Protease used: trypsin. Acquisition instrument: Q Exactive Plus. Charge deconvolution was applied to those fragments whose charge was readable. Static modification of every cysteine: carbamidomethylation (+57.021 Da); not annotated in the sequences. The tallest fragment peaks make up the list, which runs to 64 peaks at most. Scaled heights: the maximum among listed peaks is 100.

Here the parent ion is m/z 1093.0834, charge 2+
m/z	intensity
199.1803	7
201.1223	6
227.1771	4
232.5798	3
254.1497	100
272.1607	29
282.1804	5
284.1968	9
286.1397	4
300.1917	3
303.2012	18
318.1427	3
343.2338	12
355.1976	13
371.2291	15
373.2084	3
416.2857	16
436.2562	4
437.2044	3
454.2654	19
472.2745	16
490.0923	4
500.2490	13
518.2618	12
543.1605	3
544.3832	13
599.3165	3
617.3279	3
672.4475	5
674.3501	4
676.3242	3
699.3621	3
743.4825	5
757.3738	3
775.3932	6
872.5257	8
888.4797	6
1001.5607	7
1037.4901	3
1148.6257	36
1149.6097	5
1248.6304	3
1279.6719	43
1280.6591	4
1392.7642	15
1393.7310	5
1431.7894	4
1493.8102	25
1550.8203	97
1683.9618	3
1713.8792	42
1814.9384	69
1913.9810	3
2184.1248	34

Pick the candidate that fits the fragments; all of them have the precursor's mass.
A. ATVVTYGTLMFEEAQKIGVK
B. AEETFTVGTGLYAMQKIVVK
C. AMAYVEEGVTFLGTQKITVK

The peptide is ATVVTYGTLMFEEAQKIGVK (A).

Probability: 99%
Fragment assignments: y3 +GVK = 303.20, y4 +I = 416.29, y5 +K = 544.38, y6 +Q = 672.45, y7 +A = 743.48, y8 +E = 872.53, y9 +E = 1001.56, y10 +F = 1148.63, y11 +M = 1279.67, y12 +L = 1392.76, y13 +T = 1493.81, y14 +G = 1550.82, y15 +Y = 1713.88, y16 +T = 1814.94, y17 +V = 1913.98, b3 +ATV = 272.16, b4 +V = 371.23, b5 +T = 472.27, b3-H2O = 254.15, b5-H2O = 454.27, b6-H2O = 617.33, b7-H2O = 674.35, b8-H2O = 775.39, b9-H2O = 888.48, a4 = 343.23, int TV = 201.12, int TVV-H2O = 282.18, int TVV = 300.19